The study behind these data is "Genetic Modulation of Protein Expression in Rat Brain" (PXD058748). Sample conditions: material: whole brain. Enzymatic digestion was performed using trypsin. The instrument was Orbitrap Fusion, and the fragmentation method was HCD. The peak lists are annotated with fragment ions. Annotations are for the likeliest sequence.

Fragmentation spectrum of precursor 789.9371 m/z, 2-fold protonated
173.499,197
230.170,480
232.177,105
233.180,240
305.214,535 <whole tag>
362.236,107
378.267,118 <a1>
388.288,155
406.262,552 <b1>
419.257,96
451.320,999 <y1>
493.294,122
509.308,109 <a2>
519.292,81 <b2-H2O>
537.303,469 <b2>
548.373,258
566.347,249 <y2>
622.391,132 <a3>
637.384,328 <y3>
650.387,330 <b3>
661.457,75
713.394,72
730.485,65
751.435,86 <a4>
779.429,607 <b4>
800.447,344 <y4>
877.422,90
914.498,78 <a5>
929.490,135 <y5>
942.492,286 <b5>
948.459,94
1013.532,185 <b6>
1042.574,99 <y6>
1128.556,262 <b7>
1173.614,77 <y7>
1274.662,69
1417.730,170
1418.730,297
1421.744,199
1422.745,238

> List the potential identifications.
[+304.2071]-TMLEYADK[+304.2071] (confidence 0.99)

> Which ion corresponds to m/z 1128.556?
The ion observed at m/z 1128.556 is b7. It represents the first 7 residues (TMLEYAD), charge 1+.

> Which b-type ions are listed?
b1, b2, b3, b4, b5, b6 and b7.

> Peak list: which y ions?
y1, y2, y3, y4, y5, y6 and y7.